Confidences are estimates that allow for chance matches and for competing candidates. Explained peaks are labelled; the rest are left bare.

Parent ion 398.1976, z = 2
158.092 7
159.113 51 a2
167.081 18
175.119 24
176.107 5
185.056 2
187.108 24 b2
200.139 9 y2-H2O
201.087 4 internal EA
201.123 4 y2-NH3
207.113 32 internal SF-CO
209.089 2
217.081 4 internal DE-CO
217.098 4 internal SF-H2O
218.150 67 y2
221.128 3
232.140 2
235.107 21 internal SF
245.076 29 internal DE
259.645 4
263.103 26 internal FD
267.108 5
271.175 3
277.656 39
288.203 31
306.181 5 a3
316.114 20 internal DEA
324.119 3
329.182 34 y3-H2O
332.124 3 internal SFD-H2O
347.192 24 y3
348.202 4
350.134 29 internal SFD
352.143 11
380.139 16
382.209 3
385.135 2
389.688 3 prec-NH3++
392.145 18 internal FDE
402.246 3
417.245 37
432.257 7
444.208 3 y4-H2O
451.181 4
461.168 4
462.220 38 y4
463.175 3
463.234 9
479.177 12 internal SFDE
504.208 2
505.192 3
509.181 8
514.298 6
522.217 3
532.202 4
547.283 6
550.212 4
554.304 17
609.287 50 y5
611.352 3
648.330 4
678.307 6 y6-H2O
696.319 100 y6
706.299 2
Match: VSFDEAK, 99%
Calculated monoisotopic mass: 794.3810 Da | Error: -0.5 ppm | Bond coverage: 5 of 6 | Source protein: Large ribosomal subunit protein uL1 (rplA, Q5LMQ0) | Position in protein: 178-184 | Taxon: Ruegeria pomeroyi | Neutral mass: 794.381 Da | Stretches of unproven order: A6-K7

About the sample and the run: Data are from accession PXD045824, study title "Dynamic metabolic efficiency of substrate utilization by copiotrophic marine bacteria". Species in the dataset: Alteromonas macleodii and Ruegeria pomeroyi DSS-3. Sample details: strain: DSS-3; material: cells; medium: glucose + acetate. Digestion enzyme: trypsin. Mass spectrometer: Orbitrap Fusion.